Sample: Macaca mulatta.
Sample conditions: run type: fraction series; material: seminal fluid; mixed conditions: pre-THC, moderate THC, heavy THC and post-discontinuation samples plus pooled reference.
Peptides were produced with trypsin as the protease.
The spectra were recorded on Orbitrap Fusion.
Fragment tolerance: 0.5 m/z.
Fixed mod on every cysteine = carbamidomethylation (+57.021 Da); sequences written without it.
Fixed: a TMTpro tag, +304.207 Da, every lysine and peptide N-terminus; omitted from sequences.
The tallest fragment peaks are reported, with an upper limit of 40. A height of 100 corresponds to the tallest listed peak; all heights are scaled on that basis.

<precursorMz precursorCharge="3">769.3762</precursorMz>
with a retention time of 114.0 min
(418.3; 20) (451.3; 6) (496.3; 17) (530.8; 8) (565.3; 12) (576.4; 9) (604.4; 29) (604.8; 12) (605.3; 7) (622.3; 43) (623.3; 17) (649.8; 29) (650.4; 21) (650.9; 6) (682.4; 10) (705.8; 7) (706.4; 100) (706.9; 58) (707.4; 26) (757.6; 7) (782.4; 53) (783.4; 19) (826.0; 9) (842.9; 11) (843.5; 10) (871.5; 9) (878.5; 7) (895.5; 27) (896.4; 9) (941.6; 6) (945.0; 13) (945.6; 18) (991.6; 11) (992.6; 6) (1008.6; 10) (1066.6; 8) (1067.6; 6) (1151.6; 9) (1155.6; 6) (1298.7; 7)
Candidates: {"ELCGNLCFLLCGFNER": "high"}
Precursor error: +3.9 ppm
Explained intensity: 62%
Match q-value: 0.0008
Species: Macaca mulatta
Precursor neutral mass: 2305.107 Da
Order not fixed by the main ion series: E1-N5, N14-E15
Fragment ions:
m/z 418.3: y3
m/z 565.3: y4
m/z 622.3: y5
m/z 782.4: y6
m/z 895.5: y7
m/z 1008.6: y8
m/z 1155.6: y9
m/z 878.5: b5
m/z 991.6: b6
m/z 1151.6: b7
m/z 576.4: b7^2
m/z 1298.7: b8
m/z 706.4: b9^2
m/z 842.9: b11^2
m/z 945.0: b13^2
m/z 1066.6: b15^2
m/z 604.4: y5-H2O
m/z 871.5: b12^2 or y14-H2O^2
m/z 623.3: y5 M+1
m/z 783.4: y6 M+1
m/z 896.4: y7 M+1
m/z 992.6: b6 M+1